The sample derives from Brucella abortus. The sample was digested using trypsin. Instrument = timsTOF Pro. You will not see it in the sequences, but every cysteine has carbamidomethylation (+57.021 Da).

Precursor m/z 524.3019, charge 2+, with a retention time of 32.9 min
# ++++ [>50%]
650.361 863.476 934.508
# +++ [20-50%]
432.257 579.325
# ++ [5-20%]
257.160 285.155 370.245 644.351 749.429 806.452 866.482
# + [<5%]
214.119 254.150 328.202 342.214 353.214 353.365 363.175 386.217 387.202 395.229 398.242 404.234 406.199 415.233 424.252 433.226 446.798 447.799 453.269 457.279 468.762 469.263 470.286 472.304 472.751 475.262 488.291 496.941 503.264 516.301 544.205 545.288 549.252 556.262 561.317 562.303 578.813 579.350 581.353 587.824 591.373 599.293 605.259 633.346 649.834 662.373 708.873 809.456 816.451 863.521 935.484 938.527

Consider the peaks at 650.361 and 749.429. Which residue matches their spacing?
For a gap of 99.068, the match is valine (V), with residue mass 99.068.

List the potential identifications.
{"IAGGVAFGSLR": 0.99}

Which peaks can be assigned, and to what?
432.257 [y4] | 579.325 [y5] | 650.361 [y6] | 749.429 [y7] | 806.452 [y8] | 863.476 [y9] | 934.508 [y10] | 398.242 [b5] | 415.233 [y4-NH3] | 561.317 [y5-H2O] | 562.303 [y5-NH3] | 370.245 [a5] | 214.119 [int. GGV] | 285.155 [int. AGGV]

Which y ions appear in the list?
y4, y5, y6, y7, y8, y9 and y10.

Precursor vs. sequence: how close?
The m/z calculates to 524.3009, so the error is +1.9 ppm.

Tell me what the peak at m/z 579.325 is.
The peak at m/z 579.325 belongs to y5, i.e. the last 5 residues (FGSLR), charge 1+.

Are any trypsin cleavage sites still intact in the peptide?
None were missed.